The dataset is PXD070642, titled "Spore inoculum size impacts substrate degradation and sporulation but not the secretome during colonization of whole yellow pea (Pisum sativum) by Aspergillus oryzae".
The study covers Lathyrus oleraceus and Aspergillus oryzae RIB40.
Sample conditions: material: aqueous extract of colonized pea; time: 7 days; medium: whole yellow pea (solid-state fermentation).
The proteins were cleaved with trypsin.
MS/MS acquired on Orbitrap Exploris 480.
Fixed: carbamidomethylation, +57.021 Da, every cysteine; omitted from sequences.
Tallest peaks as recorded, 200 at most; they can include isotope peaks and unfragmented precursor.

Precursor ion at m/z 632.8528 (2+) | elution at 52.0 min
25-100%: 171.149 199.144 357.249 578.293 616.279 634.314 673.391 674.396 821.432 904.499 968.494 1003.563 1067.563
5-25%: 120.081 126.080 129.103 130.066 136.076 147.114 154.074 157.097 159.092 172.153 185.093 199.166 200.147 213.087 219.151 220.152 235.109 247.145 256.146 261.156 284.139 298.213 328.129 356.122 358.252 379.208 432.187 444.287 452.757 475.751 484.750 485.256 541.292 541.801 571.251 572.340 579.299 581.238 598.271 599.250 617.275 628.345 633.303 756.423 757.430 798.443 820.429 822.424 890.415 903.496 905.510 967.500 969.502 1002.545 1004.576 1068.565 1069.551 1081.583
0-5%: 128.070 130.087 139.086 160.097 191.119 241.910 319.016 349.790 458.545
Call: VVVFM[+15.9949]TGASPLK
Match confidence: 99%
Elemental formula: C58H97N13O16S
Theoretical neutral mass: 1263.6897 Da
Precursor mass error: +1.1 ppm
Intensity explained: 37%
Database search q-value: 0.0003
Source protein: DNA, SC005 (AO090005000327, Q2USR1)
Position in protein: 123-134
Species: Aspergillus oryzae
Peaks accounted for: 120.081 imm(F) | 129.103 y1-H2O | 130.087 y1-NH3 | 147.114 y1 | 171.149 a2 | 172.153 a2 isotope | 199.144 b2 | 200.147 b2 isotope | 298.213 b3 | 357.249 y3 | 358.252 y3 isotope | 444.287 y4 | 572.340 y6 | 673.391 y7 | 757.430 b8-CH4SO | 820.429 y8 | 821.432 b8 | 903.496 y9-CH4SO | 967.500 y9